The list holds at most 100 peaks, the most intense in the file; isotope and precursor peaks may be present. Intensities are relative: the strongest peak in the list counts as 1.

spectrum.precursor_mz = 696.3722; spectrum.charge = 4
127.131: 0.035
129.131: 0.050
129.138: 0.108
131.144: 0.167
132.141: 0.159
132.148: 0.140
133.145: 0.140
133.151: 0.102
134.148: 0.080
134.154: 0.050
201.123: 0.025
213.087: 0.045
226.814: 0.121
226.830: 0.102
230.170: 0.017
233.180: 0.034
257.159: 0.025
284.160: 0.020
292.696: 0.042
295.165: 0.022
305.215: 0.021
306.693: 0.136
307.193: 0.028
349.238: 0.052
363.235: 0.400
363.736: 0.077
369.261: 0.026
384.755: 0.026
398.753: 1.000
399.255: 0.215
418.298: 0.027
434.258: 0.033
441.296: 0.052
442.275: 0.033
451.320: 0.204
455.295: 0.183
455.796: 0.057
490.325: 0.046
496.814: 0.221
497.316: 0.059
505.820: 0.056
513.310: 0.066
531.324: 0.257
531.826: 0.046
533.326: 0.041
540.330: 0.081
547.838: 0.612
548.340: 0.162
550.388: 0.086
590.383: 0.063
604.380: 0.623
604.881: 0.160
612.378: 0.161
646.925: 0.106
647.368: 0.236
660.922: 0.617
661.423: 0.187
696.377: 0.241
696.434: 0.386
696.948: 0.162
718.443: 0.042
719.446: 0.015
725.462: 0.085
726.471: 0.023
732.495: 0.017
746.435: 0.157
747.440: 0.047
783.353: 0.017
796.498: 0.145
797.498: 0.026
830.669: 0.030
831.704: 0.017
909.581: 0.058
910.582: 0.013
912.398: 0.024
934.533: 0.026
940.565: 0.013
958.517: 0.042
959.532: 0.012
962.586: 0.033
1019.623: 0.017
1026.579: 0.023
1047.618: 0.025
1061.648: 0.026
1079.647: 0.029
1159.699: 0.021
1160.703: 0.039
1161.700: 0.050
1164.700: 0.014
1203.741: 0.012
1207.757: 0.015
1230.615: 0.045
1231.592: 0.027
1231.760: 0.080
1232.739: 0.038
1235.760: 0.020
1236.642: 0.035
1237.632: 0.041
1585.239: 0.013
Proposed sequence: (tmtpro)-EVNVPDIGGDEVEVTEVM(ox)VK(tmtpro), probability 90%
Theoretical neutral mass: 2781.4603 Da; Precursor mass error: -0.2 ppm; Precursor neutral mass: 2781.460 Da; Stretches of unproven order: P5-D6, I7-V14, T15-E16, V17-M18
Matched peaks: {"127.13": "tag reporter", "129.13": "tag reporter", "129.14": "tag reporter", "131.14": "tag reporter", "132.14": "tag reporter", "132.15": "tag reporter", "133.15": "tag reporter", "133.15": "tag reporter", "134.15": "tag reporter", "134.15": "tag reporter", "305.22": "intact tag", "398.75": "y(4)++", "399.26": "y(4)++ isotope", "434.26": "b(1)", "451.32": "y(1)", "533.33": "b(2)", "550.39": "y(2)", "647.37": "b(3)", "696.38": "prec++++", "718.44": "a(4)", "719.45": "a(4) isotope", "732.50": "y(4)-CH4SO", "746.44": "b(4)", "747.44": "b(4) isotope", "796.50": "y(4)", "797.50": "y(4) isotope", "958.52": "b(6)", "962.59": "y(6)-CH4SO", "1026.58": "y(6)", "1061.65": "y(7)-CH4SO"}

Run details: The proteins were cleaved with trypsin. Acquired on Orbitrap Fusion Lumos.